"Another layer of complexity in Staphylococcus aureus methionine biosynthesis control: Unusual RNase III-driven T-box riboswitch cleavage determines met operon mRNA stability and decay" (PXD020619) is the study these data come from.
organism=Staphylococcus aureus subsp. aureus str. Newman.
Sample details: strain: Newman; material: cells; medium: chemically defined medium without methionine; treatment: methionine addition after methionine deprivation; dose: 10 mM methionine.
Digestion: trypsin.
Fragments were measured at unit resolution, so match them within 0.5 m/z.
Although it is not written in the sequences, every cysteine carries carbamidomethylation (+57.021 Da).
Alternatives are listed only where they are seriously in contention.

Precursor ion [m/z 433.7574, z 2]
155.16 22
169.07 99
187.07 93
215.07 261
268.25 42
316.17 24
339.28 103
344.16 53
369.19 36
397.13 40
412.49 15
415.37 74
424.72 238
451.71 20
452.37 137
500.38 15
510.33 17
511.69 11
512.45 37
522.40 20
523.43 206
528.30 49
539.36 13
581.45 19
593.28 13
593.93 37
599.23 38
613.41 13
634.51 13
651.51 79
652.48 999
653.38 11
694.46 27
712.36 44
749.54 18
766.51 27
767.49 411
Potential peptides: {"VDEALALK[Label:13C(6)15N(2)]": "99%"}
Precursor mass error: +0.2 ppm; Intensity explained: 86%; Bond coverage: 7 of 7; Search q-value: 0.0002; Organism: Staphylococcus aureus; Order not fixed by the main ion series: none
What each peak is:
155.16 22 y1
169.07 99 none
187.07 93 a2
215.07 261 b2
268.25 42 y2
316.17 24 a3
339.28 103 y3
344.16 53 b3
369.19 36 none
397.13 40 b4-H2O
412.49 15 none
415.37 74 b4
424.72 238 prec-H2O^2+
451.71 20 none
452.37 137 y4
500.38 15 none
510.33 17 b5-H2O
511.69 11 none
512.45 37 none
522.40 20 none
523.43 206 y5
528.30 49 b5
539.36 13 none
581.45 19 none
593.28 13 none
593.93 37 none
599.23 38 b6
613.41 13 none
634.51 13 none
651.51 79 none
652.48 999 y6
653.38 11 y6 isotope
694.46 27 b7-H2O
712.36 44 b7
749.54 18 none
766.51 27 none
767.49 411 y7